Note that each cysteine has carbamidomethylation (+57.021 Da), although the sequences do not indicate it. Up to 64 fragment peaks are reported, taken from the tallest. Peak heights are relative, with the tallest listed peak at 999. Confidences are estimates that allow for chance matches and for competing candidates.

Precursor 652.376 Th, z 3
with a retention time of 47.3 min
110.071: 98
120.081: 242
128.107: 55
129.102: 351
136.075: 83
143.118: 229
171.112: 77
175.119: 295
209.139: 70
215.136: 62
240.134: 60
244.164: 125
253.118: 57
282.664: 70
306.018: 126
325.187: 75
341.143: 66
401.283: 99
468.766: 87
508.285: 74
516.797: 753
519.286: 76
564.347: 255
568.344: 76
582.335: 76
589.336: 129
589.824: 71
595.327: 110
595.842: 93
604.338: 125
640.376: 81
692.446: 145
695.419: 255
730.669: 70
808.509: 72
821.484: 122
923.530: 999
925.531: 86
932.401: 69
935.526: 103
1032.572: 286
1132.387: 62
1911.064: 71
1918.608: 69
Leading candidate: RPQVTLLDPNEKYLLR, probability 0.99
Modified residues: none
Formula: C88H147N25O25
Bonds covered: 10 of 15
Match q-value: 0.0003
Protein match: NADH-cytochrome b5 reductase 1 (CYB5R1, Q9UHQ9)
Taxon: Homo sapiens
Measured neutral mass: 1954.106 Da
Order not shown by the fragments: R1-T5
Ions assigned: y1 175.12; y3 401.28; y4 564.35; y5 692.45; y6 821.48; y7 935.53; y8 1032.57; y8^2 516.80; b5 582.34; b6 695.42; b7 808.51; b8 923.53; y8-NH3^2 508.29; b5-H2O^2 282.66; int(PQV) 325.19; int(PNE) 341.14; immonium Y 136.08

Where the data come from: Sample from Homo sapiens. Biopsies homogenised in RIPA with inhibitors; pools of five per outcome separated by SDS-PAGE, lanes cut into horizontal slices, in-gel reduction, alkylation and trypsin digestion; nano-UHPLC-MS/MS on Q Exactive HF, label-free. Sample conditions: run type: fraction series; material: kidney cortex biopsy, pooled; fraction: gel slice 19. The digesting enzyme was trypsin. MS instrument: Q Exactive HF.